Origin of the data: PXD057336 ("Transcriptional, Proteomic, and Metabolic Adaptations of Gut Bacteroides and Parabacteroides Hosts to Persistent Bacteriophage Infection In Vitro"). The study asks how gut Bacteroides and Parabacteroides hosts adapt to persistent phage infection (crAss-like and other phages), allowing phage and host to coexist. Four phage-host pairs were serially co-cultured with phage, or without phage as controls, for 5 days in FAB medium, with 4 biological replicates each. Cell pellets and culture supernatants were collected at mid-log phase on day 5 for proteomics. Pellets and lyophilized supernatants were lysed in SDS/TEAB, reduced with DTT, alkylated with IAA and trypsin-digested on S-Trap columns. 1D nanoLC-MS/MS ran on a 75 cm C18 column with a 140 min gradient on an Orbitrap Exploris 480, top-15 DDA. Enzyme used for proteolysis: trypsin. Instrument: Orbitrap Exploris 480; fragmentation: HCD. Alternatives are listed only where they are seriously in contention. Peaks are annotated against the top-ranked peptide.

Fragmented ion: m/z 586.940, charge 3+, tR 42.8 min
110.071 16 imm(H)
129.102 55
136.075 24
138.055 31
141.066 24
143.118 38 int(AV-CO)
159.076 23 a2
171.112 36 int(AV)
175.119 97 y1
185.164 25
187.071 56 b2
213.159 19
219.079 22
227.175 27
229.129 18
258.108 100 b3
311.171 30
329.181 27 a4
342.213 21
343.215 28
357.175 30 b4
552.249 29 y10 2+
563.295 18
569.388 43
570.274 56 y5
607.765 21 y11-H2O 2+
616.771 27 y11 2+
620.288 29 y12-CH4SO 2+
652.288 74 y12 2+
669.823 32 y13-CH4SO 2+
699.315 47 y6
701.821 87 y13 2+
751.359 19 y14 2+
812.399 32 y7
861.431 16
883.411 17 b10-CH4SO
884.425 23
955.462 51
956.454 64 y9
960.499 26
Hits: {"ADAVVAEM(+15.99)GSLEGSNHR": "confident"}
Modifications: oxidation on M8 | Chemical formula: C70H115N23O28S | Calculated monoisotopic mass: 1757.8003 Da | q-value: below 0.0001 | Precursor neutral mass: 1757.798 Da